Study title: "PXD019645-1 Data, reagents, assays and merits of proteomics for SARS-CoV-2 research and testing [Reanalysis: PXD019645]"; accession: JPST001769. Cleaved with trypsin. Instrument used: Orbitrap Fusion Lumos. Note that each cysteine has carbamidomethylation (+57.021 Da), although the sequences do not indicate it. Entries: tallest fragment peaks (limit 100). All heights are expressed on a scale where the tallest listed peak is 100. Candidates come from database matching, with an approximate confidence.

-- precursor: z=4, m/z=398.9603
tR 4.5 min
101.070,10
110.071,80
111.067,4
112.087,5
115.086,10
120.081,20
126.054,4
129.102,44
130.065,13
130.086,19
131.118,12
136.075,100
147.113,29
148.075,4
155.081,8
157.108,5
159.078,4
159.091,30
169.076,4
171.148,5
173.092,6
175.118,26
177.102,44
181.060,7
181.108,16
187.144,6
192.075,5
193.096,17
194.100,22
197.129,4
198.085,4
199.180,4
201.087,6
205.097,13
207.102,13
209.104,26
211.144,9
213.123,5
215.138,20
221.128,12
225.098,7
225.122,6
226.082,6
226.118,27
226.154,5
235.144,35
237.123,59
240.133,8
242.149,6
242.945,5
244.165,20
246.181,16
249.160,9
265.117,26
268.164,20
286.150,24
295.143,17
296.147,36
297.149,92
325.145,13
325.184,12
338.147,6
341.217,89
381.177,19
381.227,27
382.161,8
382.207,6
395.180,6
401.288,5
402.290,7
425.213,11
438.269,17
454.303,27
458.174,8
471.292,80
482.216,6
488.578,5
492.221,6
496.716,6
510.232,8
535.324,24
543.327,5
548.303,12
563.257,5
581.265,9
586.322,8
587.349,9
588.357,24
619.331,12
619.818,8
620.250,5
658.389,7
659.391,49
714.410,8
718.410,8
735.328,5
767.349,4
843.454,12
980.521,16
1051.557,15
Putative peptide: LQNWAHEKDPQVK (near certain, 99%)
PTMs: none | Formula: C71H109N21O21 | Precursor error: +0.9 ppm | Intensity explained: 23% | Backbone bonds with an ion: 10 of 12 | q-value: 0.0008 | Precursor neutral mass: 1591.812 Da
Annotation: 147.11 is y1; 246.18 is y2; 471.29 is y4; 586.32 is y5; 714.41 is y6; 843.45 is y7; 980.52 is y8; 1051.56 is y9; 619.33 is y10++; 242.15 is b2; 129.10 is y1-H2O; 130.09 is y1-NH3; 225.12 is b2-NH3; 101.07 is immonium Q; 110.07 is immonium H; 159.09 is immonium W